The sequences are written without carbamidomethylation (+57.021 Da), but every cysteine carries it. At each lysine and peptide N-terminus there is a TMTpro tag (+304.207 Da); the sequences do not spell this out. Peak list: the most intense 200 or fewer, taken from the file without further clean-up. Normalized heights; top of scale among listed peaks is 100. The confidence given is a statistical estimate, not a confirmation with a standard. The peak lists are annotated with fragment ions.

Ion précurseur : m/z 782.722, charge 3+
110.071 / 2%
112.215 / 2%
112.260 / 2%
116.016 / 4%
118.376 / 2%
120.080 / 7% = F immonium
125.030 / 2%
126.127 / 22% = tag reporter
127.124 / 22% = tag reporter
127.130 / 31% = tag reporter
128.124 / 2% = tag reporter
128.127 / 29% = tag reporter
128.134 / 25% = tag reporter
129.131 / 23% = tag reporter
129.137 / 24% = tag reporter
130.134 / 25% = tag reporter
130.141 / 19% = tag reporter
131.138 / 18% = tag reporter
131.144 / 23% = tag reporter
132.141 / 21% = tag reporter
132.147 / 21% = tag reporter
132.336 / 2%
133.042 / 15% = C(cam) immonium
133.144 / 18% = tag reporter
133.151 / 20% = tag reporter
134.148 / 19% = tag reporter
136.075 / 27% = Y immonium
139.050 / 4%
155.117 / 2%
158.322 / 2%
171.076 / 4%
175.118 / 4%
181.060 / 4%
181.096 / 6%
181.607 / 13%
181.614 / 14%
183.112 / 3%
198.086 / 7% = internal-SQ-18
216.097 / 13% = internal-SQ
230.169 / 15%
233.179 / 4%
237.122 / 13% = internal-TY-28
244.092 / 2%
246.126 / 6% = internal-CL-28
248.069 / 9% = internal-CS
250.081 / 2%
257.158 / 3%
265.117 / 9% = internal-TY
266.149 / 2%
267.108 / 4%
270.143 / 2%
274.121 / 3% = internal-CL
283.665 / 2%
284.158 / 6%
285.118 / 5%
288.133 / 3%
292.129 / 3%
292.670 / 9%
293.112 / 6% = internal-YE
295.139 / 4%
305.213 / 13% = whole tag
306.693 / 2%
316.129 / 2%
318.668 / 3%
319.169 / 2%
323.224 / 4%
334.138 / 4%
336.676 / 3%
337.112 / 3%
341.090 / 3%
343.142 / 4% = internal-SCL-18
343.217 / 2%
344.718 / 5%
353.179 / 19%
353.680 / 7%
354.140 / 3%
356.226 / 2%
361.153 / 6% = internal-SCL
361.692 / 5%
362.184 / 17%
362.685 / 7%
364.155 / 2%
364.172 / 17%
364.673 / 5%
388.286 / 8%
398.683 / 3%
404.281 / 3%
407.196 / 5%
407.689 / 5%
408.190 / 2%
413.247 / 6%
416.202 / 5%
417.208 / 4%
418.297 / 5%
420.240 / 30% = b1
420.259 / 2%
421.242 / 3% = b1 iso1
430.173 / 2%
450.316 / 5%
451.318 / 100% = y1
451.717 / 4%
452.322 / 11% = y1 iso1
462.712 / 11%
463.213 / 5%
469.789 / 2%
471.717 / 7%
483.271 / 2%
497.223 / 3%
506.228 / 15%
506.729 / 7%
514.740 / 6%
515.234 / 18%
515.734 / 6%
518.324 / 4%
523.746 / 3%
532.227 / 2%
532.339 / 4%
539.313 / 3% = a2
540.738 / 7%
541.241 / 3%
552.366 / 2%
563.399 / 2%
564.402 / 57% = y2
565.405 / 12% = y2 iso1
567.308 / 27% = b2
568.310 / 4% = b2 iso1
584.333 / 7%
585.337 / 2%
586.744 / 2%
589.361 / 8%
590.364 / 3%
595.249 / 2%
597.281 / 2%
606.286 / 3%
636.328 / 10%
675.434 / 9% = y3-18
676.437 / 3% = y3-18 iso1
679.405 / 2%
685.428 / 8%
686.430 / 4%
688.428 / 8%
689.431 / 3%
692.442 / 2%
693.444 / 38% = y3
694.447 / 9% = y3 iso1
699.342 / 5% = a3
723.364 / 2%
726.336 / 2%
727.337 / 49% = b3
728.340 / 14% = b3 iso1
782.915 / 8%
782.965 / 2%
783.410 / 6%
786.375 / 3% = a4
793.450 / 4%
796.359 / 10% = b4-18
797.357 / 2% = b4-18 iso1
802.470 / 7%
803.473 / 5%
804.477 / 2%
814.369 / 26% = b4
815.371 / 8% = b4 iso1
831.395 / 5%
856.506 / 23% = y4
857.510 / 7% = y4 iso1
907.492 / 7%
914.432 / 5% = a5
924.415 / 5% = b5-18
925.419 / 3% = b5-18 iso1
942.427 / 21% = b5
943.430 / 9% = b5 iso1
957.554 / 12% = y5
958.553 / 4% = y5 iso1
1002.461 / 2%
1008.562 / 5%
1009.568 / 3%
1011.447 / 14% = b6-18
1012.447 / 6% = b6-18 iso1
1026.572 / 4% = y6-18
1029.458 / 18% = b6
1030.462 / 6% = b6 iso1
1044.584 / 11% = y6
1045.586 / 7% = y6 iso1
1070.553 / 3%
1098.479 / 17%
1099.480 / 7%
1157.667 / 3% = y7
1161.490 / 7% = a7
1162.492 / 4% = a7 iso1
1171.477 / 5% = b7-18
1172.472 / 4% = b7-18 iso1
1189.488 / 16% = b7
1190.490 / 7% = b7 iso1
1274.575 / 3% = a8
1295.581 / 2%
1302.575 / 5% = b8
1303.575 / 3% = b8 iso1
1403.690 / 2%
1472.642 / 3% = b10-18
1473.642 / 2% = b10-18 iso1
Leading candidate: DFCSQSCLSTYELK
Conf.: almost certain, 99%
Not ruled out: none in contention
Modifications: only the fixed ones
Theoretical neutral mass: 2345.1529 Da
Matched intensity: 66%
Backbone bonds with an ion: 13 of 13
Order taken from the database: none

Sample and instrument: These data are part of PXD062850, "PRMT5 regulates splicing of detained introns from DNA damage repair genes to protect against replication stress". Sample: Homo sapiens. Sample conditions: material: Merkel cell carcinoma cells. Digestion: trypsin. The spectra come from Orbitrap Eclipse, and fragmentation was by HCD.